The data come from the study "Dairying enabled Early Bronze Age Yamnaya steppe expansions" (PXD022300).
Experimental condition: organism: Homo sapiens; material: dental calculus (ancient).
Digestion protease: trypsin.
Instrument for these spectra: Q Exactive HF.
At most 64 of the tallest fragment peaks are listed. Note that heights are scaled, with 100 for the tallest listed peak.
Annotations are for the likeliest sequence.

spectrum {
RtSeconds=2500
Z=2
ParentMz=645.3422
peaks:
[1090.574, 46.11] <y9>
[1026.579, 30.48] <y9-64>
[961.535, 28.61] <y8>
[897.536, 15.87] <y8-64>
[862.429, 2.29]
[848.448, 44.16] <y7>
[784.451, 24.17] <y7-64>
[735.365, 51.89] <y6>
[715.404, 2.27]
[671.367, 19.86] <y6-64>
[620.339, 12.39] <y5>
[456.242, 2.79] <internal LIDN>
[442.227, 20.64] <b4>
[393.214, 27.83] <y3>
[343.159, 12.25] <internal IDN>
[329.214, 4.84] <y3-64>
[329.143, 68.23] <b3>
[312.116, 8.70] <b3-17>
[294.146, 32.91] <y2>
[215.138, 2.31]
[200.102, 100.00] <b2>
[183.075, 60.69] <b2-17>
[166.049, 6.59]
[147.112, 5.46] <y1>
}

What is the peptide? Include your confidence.
AQELIDNIVM(ox)K
Probability: 99%
Not ruled out: n/a